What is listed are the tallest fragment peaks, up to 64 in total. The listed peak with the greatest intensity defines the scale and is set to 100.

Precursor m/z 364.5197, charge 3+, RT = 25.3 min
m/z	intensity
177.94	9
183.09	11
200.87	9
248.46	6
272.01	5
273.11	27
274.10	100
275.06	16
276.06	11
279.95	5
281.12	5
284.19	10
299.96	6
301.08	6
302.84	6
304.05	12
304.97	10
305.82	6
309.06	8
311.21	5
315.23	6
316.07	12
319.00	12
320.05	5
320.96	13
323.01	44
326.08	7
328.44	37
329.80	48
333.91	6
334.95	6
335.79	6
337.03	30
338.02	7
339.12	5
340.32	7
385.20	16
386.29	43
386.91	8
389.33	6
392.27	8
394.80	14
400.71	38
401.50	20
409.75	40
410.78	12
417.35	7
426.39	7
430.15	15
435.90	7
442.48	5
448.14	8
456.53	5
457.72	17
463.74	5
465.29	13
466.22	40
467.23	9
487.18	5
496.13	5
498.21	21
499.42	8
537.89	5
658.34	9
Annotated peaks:
273.11 y4^2
274.10 y2 or b4^2
320.96 b2 or y5-18^2
329.80 y5^2
386.29 y6^2
389.33 y3
400.71 b6-18^2
409.75 b6^2
466.22 y7^2
658.34 y5
Proposed peptide: C(cam)C(cam)LLRDVR (prob. 0.99)
Modifications: carbamidomethylation on C1 and carbamidomethylation on C2 | Elemental formula: C43H78N16O13S2 | Intensity explained: 39% | Bond coverage: 6 of 7 | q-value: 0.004 | Protein match: WAP four-disulfide core domain 2 (WFDC2, A0A8V0YTD7) | Observed mass: 1090.537 Da | Order taken from the database: V7-R8

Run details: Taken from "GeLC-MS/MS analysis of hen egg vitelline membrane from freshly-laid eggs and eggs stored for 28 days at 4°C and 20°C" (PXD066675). Sample from Gallus gallus. Sample conditions: strain: Lohmann Tradition laying hens; material: egg vitelline membrane; time: 28 days storage; treatment: storage at 4 °C. Digestion protease: trypsin. These spectra were measured on LTQ Orbitrap Velos. Expect fragment mass errors of up to 0.5 m/z.